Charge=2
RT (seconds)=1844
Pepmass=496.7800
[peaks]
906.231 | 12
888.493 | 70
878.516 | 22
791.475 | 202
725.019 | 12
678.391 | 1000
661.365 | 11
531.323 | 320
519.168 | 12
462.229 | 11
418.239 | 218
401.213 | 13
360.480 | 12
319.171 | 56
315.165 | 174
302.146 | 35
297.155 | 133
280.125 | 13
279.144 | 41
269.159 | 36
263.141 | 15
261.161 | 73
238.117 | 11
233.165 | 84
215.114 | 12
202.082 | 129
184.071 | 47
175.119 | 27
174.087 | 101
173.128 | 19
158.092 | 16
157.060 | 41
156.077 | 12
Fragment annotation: 175.119 (y(1) +R) | 319.171 (y(3) +SG) | 418.239 (y(4) +V) | 531.323 (y(5) +I) | 678.391 (y(6) +F) | 791.475 (y(7) +I) | 202.082 (b(2) +NS) | 315.165 (b(3) +I) | 462.229 (b(4) +F) | 158.092 (y(1)-NH3) | 215.114 (y(2)-NH3) | 302.146 (y(3)-NH3) | 401.213 (y(4)-NH3) | 661.365 (y(6)-NH3) | 184.071 (b(2)-H2O) | 297.155 (b(3)-H2O) | 174.087 (a(2)) | 233.165 (int. IF-CO) | 261.161 (int. IF)
Best match: NSIFIVSGR [very strong, 99%]
Mods: none
Calculated mass: 991.5451 Da
Backbone bonds with an ion: 6 of 8
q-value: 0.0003
Species: Arabidopsis thaliana
Neutral mass: 991.545 Da

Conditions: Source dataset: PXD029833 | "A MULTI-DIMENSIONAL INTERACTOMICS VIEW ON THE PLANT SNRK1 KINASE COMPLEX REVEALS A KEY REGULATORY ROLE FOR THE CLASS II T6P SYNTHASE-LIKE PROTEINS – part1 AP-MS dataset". Material from Arabidopsis thaliana was analysed. The digesting enzyme was trypsin.